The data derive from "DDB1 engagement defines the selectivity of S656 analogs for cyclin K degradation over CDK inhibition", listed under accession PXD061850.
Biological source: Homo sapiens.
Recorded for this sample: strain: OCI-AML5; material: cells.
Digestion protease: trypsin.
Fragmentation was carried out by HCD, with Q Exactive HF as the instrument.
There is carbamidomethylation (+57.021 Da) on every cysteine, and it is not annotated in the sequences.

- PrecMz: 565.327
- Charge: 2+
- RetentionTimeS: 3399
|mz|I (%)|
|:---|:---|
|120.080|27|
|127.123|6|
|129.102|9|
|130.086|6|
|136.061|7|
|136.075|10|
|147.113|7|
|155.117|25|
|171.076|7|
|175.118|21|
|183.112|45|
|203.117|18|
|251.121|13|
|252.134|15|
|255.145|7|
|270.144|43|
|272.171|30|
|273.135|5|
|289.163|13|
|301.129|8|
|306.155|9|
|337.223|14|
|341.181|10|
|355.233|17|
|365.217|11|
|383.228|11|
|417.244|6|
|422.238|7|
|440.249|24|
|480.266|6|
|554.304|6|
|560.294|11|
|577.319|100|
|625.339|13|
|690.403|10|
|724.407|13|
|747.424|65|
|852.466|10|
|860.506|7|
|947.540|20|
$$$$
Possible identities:
1) (+26.02)-VGSLGLPAHPR 0.90
PTMs: an acetaldehyde adduct on the N-terminus
Calculated monoisotopic mass: 1128.6404 Da
Share of listed intensity explained: 72%
Bond coverage: 8 of 10
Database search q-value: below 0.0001
Residues the ladder does not order: V1-G2, A8-H9
Assigned peaks: 155.117 (a2) | 175.118 (y1) | 183.112 (b2) | 252.134 (b3-H2O) | 255.145 (y2-NH3) | 270.144 (b3) | 272.171 (y2) | 289.163 (y5²⁺) | 306.155 (internal PAH) | 355.233 (a4) | 365.217 (b4-H2O) | 383.228 (b4) | 422.238 (b5-H2O) | 440.249 (b5) | 480.266 (y4) | 560.294 (y5-NH3) | 577.319 (y5) | 690.403 (y6) | 747.424 (y7) | 860.506 (y8) | 947.540 (y9)